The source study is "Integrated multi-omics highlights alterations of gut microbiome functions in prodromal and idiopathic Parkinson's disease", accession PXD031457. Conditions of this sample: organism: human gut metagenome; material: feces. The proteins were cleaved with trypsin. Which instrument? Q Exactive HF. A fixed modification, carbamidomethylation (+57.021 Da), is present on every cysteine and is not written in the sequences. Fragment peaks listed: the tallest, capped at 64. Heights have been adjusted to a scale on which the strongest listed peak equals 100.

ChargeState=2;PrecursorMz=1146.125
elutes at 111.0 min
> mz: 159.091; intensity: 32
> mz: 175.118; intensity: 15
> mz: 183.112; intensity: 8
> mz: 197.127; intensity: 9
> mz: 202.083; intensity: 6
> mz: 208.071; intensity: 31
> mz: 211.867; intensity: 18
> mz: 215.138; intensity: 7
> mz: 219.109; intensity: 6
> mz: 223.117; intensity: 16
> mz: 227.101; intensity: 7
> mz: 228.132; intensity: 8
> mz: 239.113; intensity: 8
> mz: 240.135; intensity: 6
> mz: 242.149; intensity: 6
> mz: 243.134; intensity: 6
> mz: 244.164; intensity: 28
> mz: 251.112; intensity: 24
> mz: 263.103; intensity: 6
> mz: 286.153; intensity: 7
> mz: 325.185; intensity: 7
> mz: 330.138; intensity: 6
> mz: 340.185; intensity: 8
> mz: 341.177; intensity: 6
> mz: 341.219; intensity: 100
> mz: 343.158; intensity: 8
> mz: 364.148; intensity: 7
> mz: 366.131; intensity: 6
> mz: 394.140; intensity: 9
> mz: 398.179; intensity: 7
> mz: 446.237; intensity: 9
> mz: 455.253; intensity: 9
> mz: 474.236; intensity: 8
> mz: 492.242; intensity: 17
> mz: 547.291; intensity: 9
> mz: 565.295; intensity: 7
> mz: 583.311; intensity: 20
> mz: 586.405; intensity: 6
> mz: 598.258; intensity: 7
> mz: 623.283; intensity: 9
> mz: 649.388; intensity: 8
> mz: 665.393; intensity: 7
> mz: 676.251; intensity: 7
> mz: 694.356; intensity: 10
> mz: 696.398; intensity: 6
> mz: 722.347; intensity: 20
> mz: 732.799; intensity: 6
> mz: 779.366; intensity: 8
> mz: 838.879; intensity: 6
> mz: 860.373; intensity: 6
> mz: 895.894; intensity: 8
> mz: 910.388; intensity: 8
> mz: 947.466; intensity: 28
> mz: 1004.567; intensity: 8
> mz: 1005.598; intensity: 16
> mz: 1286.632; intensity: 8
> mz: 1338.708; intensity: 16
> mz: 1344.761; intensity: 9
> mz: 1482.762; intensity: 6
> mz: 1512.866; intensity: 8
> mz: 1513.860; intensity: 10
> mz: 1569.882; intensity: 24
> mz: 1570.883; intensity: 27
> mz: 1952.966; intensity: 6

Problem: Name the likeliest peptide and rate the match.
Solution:
1) KTFDMVGPAPELPVILGANPPK, probability 0.99

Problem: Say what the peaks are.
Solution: [(197.127, "PV internal"), (215.138, "EL-CO internal"), (227.101, "PE internal"), (242.149, "LGA internal"), (243.134, "EL internal"), (244.164, "y2+"), (325.185, "VGPA internal"), (340.185, "PEL internal"), (341.219, "y3+"), (364.148, "TFD internal"), (394.140, "FDM internal"), (455.253, "y4+"), (474.236, "b4-H2O+"), (492.242, "b4+"), (583.311, "y6+"), (623.283, "b5+"), (649.388, "PELPVI internal"), (694.356, "a6+"), (696.398, "y7+"), (722.347, "b6+"), (779.366, "b7+"), (947.466, "b9+"), (1005.598, "y10+"), (1286.632, "b12+"), (1344.761, "y13+"), (1482.762, "b14+"), (1512.866, "y15+"), (1513.860, "y15+ M+1"), (1569.882, "y16+"), (1570.883, "y16+ M+1")]

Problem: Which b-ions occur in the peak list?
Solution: b4, b5, b6, b7, b9, b12 and b14.

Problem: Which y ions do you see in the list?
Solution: y2, y3, y4, y6, y7, y10, y13, y15 and y16.

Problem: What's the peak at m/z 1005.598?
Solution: The signal at m/z 1005.598 is annotated y10+: the last 10 residues (PVILGANPPK), charge 1+.

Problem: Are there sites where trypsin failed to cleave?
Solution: It contains 1, located after K1.